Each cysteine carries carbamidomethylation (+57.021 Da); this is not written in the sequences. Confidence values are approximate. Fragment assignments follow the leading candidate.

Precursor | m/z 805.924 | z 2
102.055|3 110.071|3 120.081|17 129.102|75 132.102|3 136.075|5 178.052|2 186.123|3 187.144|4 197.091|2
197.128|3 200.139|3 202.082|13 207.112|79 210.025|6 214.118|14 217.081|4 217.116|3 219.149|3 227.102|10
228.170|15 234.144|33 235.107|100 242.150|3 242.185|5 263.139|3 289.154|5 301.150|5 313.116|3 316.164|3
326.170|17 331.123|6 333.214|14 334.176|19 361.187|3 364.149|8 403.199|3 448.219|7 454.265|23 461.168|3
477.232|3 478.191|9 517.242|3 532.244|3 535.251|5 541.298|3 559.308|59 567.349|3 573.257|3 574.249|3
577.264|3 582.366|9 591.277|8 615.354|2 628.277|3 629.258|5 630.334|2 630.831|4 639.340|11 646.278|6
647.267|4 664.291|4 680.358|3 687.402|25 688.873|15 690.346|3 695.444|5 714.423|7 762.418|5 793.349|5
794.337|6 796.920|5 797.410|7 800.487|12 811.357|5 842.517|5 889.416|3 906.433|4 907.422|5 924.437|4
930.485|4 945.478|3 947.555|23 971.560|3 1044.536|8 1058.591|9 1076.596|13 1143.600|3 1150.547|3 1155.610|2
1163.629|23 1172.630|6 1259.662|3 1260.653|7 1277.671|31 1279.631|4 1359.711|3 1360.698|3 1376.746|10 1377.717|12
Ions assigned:
- 235.107: b_2
- 207.112: a_2
- 559.308: y_5
- 234.144: y_2
- 1277.671: y_11
- 687.402: y_6
- 454.265: int KPEV
- 947.555: y_8
- 1163.629: y_10
- 334.176: b_3
- 326.170: int PEV
- 120.081: imm(F)
- 228.170: int VK
- 688.873: y_12²⁺
- 333.214: y_3
- 214.118: int VN
- 1076.596: y_9
- 202.082: int NS
- 800.487: y_7
- 639.340: y_11²⁺
- 227.102: int PE
- 1376.746: y_12
- 478.191: int NSEF
- 1058.591: y_9-H2O
- 364.149: int SEF
- 1260.653: y_11-NH3
- 448.219: b_4
- 797.410: prec-NH3²⁺
- 794.337: b_7-NH3
- 331.123: int NSE
- 646.278: b_6-H2O
- 793.349: b_7-H2O
- 535.251: b_5
- 242.185: int LK
- 907.422: b_8-NH3
- 301.150: int VNS
- 796.920: prec-H2O²⁺
- 811.357: b_7
- 664.291: b_6
- 924.437: b_8
- 217.081: int SE
- 647.267: b_6-NH3
- 906.433: b_8-H2O
- 630.831: y_11-NH3²⁺
- 316.164: b_3-H2O
- 102.055: imm(E)
- 477.232: int SEFL
- 217.116: y_2-NH3
- 186.123: int VN-CO
- 313.116: int NSE-H2O
- 361.187: int FVN
- 517.242: b_5-H2O
- 541.298: y_5-H2O
- 1259.662: y_11-H2O
- 630.334: y_11-H2O²⁺
Plausible peptides:
1) SFVNSEFLKPEVKS, 0.99
PTMs: none
Intensity explained: 74%
Backbone bonds with an ion: 10 of 13
Taxon: Homo sapiens
Observed mass: 1609.833 Da
Stretches of unproven order: S1-F2, P10-E11, K13-S14

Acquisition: The sample was taken from Homo sapiens. Recorded for this sample: material: prefrontal cortex, sarkosyl-insoluble filament extract; clinical group: FTLD-TDP type C; extract: sarkosyl-insoluble, chymotrypsin digest; fraction: 1. Protease used: chymotrypsin. Measured on Q Exactive Plus (HCD).